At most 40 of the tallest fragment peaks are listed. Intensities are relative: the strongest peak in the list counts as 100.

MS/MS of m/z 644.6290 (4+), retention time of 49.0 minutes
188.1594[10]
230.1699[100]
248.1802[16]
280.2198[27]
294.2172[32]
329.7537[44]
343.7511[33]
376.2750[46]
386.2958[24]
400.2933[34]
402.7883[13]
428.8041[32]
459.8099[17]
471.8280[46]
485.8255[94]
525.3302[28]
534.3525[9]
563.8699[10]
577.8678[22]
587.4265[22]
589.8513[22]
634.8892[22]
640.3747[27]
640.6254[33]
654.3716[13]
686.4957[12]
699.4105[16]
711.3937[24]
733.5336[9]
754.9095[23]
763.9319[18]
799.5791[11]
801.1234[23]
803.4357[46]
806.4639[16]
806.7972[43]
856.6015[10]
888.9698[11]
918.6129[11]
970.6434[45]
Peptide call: [TMT6plex]-K[TMT6plex]VLGNPSNEEMNAK[TMT6plex]K[TMT6plex], probability 99%
PTMs: a TMT 6/10/11-plex tag on the N-terminus, a TMT 6/10/11-plex tag on K1, a TMT 6/10/11-plex tag on K14 and a TMT 6/10/11-plex tag on K15
Formula: C101[13C]16H199N25[15N]4O32S
Precursor mass error: -4.1 ppm
Share of listed intensity explained: 76%
Bonds covered: 14 of 14
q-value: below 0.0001
Protein's organism: Equus caballus
Matched peaks: 230.17 (cleaved tag), 294.22 (b1 2+), 343.75 (b2 2+), 376.28 (y1), 400.29 (b3 2+), 402.79 (y3 2+), 428.80 (b4 2+), 459.81 (y4 2+), 485.83 (b5 2+), 525.33 (y5 2+), 534.35 (b6 2+), 577.87 (b7 2+), 587.43 (b1), 589.85 (y6 2+), 634.89 (b8 2+), 640.37 (prec-NH3 4+), 640.63 (prec-NH3 4+ M+1), 654.37 (y7 2+), 686.50 (b2), 699.41 (b9 2+), 711.39 (y8 2+), 733.53 (y2), 754.91 (y9 2+), 763.93 (b10 2+), 799.58 (b3), 803.44 (y10 2+), 856.60 (b4), 888.97 (y12 2+), 918.61 (y4), 970.64 (b5)

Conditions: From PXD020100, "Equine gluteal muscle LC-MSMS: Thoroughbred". Sample from Equus caballus. Sample conditions: strain: Thoroughbred; material: gluteus medius muscle; mixed groups: 5 RER-susceptible and 5 control horses in one TMT11 multiplex. Proteins were digested with trypsin. The peptides were measured on Q Exactive HF.